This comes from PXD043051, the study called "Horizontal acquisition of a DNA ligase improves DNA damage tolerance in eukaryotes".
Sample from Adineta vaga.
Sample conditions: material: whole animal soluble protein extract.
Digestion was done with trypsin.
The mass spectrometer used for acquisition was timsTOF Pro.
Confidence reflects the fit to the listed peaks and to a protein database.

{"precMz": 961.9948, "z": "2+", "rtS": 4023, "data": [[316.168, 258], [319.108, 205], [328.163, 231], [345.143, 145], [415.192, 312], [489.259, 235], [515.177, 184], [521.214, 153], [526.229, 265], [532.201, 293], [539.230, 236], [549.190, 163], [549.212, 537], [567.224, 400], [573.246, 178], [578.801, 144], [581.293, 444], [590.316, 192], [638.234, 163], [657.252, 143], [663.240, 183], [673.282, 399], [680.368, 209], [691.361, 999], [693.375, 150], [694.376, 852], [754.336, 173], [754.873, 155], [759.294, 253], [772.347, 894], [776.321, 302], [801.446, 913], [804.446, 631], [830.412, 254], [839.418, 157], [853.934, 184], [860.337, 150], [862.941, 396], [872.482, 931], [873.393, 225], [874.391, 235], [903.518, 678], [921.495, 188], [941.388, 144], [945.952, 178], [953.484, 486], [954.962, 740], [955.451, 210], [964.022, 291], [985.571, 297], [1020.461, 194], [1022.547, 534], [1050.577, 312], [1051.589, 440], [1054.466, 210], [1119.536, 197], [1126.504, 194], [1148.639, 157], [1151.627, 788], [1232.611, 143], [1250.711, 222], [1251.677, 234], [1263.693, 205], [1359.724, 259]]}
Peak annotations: no assignments
Call: unidentified
Measured neutral mass: 1921.975 Da